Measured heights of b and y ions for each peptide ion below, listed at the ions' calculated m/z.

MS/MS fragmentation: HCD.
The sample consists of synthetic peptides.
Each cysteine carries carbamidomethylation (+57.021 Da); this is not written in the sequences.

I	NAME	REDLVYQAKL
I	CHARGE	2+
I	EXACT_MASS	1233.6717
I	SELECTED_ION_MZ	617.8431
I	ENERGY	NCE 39
|mz|abundance|assignment|
|:---|:---|:---|
|132.102|0.01|y1|
|260.197|0.28|y2|
|286.151|0.05|b2|
|307.169|0.01|b5++|
|331.234|0.06|y3|
|388.701|0.01|b6++|
|401.178|0.47|b3|
|459.293|0.01|y4|
|488.248|0.01|b8++|
|514.262|0.43|b4|
|613.330|1.00|b5|
|622.356|0.01|y5|
|776.394|0.57|b6|
|904.452|0.50|b7|
|975.489|0.17|b8|
|1103.584|0.01|b9|

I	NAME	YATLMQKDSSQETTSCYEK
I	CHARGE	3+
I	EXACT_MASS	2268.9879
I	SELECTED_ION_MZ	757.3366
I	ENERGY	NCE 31
|mz|abundance|assignment|
|:---|:---|:---|
|147.113|0.56|y1|
|235.108|0.91|b2|
|276.155|0.23|y2|
|336.155|0.65|b3|
|439.219|0.24|y3|
|599.249|0.22|y4|
|686.281|0.69|y5|
|781.836|0.40|y13++|
|787.329|0.83|y6|
|845.865|0.28|y14++|
|888.377|1.00|y7|
|911.385|1.00|y15++|
|967.927|0.27|y16++|
|1017.419|0.75|y8|
|1018.451|0.81|y17++|
|1053.970|0.40|y18++|
|1319.542|0.39|y11|
|1434.569|0.37|y12|
|1562.664|0.27|y13|

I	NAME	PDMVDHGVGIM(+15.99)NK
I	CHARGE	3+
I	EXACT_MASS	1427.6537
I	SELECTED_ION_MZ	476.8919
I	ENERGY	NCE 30
|mz|abundance|assignment|
|:---|:---|:---|
|147.113|0.35|y1|
|213.087|0.53|b2|
|261.156|0.30|y2|
|344.127|0.14|b3|
|348.145|0.46|b6++|
|376.655|0.71|b7++|
|408.191|0.19|y3|
|426.189|0.12|b8++|
|436.226|0.30|y8++|
|443.196|0.08|b4|
|454.700|0.14|b9++|
|493.740|0.22|y9++|
|521.275|0.07|y4|
|543.274|0.21|y10++|
|558.223|0.39|b5|
|578.297|0.59|y5|
|608.794|0.43|y11++|
|666.308|1.00|y12++|
|677.365|0.19|y6|
|695.282|0.03|b6|
|734.387|0.52|y7|
|752.303|0.10|b7|
|851.372|0.04|b8|
|871.445|0.07|y8|
|908.393|0.10|b9|
|986.472|0.18|y9|
|1021.477|0.07|b10|
|1085.541|0.04|y10|

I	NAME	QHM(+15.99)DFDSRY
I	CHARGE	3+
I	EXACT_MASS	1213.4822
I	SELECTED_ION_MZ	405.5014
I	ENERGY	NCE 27
|mz|abundance|assignment|
|:---|:---|:---|
|182.081|0.04|y1|
|207.084|0.01|b3++|
|264.597|0.09|b4++|
|266.125|0.05|b2|
|270.624|0.01|y4++|
|338.182|0.06|y2|
|344.158|0.01|y5++|
|395.645|0.01|b6++|
|413.160|0.02|b3|
|425.214|0.90|y3|
|475.190|0.01|y7++|
|517.211|0.01|b8++|
|528.187|0.16|b4|
|540.241|1.00|y4|
|543.719|0.03|y8++|
|675.255|0.02|b5|
|687.310|0.10|y5|
|802.337|0.06|y6|
|949.372|0.03|y7|

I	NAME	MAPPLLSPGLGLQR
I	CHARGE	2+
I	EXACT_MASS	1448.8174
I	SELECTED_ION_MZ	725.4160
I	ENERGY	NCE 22
|mz|abundance|assignment|
|:---|:---|:---|
|175.119|0.01|y1|
|203.085|0.01|b2|
|300.138|0.01|b3|
|397.190|0.01|b4|
|473.283|0.01|y4|
|510.274|0.01|b5|
|575.851|0.01|y11++|
|623.359|0.03|b6|
|624.377|1.00|y12++|
|659.896|0.01|y13++|
|710.391|0.02|b7|
|740.441|0.03|y7|
|827.473|0.03|y8|
|940.557|0.01|y9|
|977.549|0.01|b10|
|1053.641|0.01|y10|
|1150.694|0.03|y11|
|1247.747|0.01|y12|
|1275.713|0.01|b13|

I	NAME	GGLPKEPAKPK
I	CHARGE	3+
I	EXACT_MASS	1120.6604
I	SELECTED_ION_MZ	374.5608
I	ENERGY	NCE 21
|mz|abundance|assignment|
|:---|:---|:---|
|115.050|0.02|b2|
|228.134|0.09|b3|
|244.166|0.05|y2|
|270.679|0.13|y5++|
|291.666|0.03|b6++|
|399.248|0.05|y7++|
|447.774|1.00|y8++|
|504.316|0.07|y9++|
|540.350|0.11|y5|
|582.325|0.04|b6|
|669.393|0.06|y6|

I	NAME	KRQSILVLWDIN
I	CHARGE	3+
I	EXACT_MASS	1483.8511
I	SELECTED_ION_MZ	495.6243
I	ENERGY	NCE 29
|mz|abundance|assignment|
|:---|:---|:---|
|133.061|0.85|y1|
|246.145|0.05|y2|
|363.735|0.03|b6++|
|413.262|0.11|b3|
|413.269|0.11|b7++|
|469.811|0.25|b8++|
|500.294|0.03|b4|
|562.851|0.07|b9++|
|613.378|0.04|b5|
|620.364|1.00|b10++|
|676.906|0.11|b11++|
|726.462|0.07|b6|
|825.531|0.13|b7|
|938.615|0.09|b8|
|1239.721|0.08|b10|

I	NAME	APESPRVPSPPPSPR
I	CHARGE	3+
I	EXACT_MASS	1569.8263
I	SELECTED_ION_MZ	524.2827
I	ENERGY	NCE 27
|mz|abundance|assignment|
|:---|:---|:---|
|169.097|0.20|b2|
|175.119|0.01|y1|
|228.632|0.01|y4++|
|277.158|0.07|y5++|
|298.140|0.08|b3|
|325.685|0.54|y6++|
|359.204|0.01|y3|
|369.201|0.03|y7++|
|385.172|0.05|b4|
|417.727|0.05|y8++|
|456.257|0.18|y4|
|461.243|0.11|b9++|
|509.769|0.08|b10++|
|545.312|0.01|y10++|
|553.309|0.32|y5|
|558.296|0.04|b11++|
|593.838|0.36|y11++|
|637.354|0.65|y12++|
|650.362|0.14|y6|
|701.875|1.00|y13++|
|737.394|0.07|y7|
|750.402|0.17|y14++|
|834.447|0.03|y8|
|921.479|0.20|b9|
|1018.532|0.01|b10|